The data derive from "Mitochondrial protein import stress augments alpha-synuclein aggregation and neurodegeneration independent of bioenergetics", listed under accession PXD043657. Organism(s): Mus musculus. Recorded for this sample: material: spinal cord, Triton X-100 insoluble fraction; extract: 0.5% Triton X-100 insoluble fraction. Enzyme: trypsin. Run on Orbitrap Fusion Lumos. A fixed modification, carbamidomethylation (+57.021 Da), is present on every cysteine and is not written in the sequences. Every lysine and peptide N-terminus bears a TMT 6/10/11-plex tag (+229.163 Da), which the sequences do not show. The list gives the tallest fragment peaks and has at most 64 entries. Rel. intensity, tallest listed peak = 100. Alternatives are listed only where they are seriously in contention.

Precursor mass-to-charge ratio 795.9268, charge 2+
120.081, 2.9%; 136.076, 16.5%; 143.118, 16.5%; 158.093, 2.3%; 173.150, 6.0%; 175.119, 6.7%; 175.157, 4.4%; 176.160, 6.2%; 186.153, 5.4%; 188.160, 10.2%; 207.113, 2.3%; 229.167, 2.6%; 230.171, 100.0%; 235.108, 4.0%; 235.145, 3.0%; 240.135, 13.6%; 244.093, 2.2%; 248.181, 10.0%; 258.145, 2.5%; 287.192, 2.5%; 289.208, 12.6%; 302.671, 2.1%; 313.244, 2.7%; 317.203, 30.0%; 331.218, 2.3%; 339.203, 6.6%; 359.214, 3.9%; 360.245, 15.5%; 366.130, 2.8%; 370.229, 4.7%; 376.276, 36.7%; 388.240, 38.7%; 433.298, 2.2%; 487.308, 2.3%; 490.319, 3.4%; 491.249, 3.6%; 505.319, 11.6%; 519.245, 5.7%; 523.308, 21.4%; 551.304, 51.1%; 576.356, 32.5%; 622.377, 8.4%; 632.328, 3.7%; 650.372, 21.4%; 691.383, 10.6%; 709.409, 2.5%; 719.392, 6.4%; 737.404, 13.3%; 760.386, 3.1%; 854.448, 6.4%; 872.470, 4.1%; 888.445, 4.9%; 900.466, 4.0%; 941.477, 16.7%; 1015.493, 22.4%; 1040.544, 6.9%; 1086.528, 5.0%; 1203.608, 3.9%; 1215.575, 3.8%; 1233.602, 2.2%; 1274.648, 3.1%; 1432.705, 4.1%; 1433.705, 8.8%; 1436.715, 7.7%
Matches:
- SAYVSYDAEK | confident
Calculated monoisotopic mass: 1589.8343 Da
Mass error: +3.0 ppm
Matched intensity: 76%
Backbone bonds with an ion: 9 of 9
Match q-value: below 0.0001
Protein: Transmembrane protein 106B (Tmem106b, Q80X71)
Species: Mus musculus
Order taken from the database: none
Peak assignments:
120.081, 2.9% "none"; 136.076, 16.5% "imm. Y"; 143.118, 16.5% "none"; 158.093, 2.3% "none"; 173.150, 6.0% "none"; 175.119, 6.7% "none"; 175.157, 4.4% "none"; 176.160, 6.2% "none"; 186.153, 5.4% "none"; 188.160, 10.2% "none"; 207.113, 2.3% "internal AY-CO"; 229.167, 2.6% "none"; 230.171, 100.0% "tag ion"; 235.108, 4.0% "internal AY"; 235.145, 3.0% "none"; 240.135, 13.6% "none"; 244.093, 2.2% "none"; 248.181, 10.0% "none"; 258.145, 2.5% "none"; 287.192, 2.5% "none"; 289.208, 12.6% "a1"; 302.671, 2.1% "none"; 313.244, 2.7% "none"; 317.203, 30.0% "b1"; 331.218, 2.3% "none"; 339.203, 6.6% "none"; 359.214, 3.9% "none"; 360.245, 15.5% "a2"; 366.130, 2.8% "internal SYD"; 370.229, 4.7% "b2-H2O"; 376.276, 36.7% "y1"; 388.240, 38.7% "b2"; 433.298, 2.2% "none"; 487.308, 2.3% "y2-H2O"; 490.319, 3.4% "none"; 491.249, 3.6% "none"; 505.319, 11.6% "y2"; 519.245, 5.7% "none"; 523.308, 21.4% "a3"; 551.304, 51.1% "b3"; 576.356, 32.5% "y3"; 622.377, 8.4% "a4"; 632.328, 3.7% "none"; 650.372, 21.4% "b4"; 691.383, 10.6% "y4"; 709.409, 2.5% "a5"; 719.392, 6.4% "b5-H2O"; 737.404, 13.3% "b5"; 760.386, 3.1% "none"; 854.448, 6.4% "y5"; 872.470, 4.1% "a6"; 888.445, 4.9% "none"; 900.466, 4.0% "b6"; 941.477, 16.7% "y6"; 1015.493, 22.4% "b7"; 1040.544, 6.9% "y7"; 1086.528, 5.0% "b8"; 1203.608, 3.9% "y8"; 1215.575, 3.8% "b9"; 1233.602, 2.2% "none"; 1274.648, 3.1% "y9"; 1432.705, 4.1% "none"; 1433.705, 8.8% "none"; 1436.715, 7.7% "none"